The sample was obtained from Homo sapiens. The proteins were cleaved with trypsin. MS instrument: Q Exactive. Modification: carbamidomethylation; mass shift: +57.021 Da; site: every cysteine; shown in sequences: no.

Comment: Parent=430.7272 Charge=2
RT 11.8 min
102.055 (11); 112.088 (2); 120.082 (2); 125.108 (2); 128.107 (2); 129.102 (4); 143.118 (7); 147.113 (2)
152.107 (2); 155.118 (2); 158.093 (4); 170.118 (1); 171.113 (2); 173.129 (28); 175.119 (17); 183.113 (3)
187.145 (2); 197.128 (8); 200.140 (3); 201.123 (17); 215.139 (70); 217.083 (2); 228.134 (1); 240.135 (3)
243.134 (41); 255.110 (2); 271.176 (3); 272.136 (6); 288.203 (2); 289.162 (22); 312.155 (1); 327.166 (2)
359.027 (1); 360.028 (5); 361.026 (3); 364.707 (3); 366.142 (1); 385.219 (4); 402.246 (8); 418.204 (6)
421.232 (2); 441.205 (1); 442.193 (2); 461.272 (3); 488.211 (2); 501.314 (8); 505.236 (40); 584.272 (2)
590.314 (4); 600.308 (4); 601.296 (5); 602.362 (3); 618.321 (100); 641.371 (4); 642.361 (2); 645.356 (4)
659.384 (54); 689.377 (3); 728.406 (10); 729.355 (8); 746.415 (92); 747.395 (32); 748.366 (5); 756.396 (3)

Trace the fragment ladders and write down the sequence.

At charge 2+, a precursor m/z of 430.7272 gives a neutral mass of 859.440 Da.

y ions in order from the C-terminus, measured from water plus a proton (19.018):
y1 175.119: +156.101 = R
y2 289.162: +114.043 = N
y3 418.204: +129.042 = E
y4 505.236: +87.032 = S
y5 618.321: +113.085 = L/I
Gap from the last y ion to MH+: 242.13 = a gap that may be E + L/I, or K + N (this step gives no order)

Together the steps give (242.13 Da)LSENR, with each open stretch written as its mass. Any L could be I.

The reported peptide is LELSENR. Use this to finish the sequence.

LE accounts for the 242.13 gap (calc. 242.127).
Total: 859.440 Da calculated, 859.440 Da from the precursor.

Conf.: high, 99%
Fragment ions: 175.119 y1, 289.162 y2, 418.204 y3, 505.236 y4, 618.321 y5, 243.134 b2, 158.093 y1-NH3, 272.136 y2-NH3, 488.211 y4-NH3, 600.308 y5-H2O, 601.296 y5-NH3, 729.355 y6-H2O, 215.139 a2, 217.083 internal-SE, 102.055 Imm-E, 112.088 Imm-R-NH3
Likely also present: ISGTVNIR (2+, m/z 430.25): 201.123 b2, 288.203 y2, 402.246 y3, 501.314 y4, 602.362 y5, 659.384 y6, 746.415 y7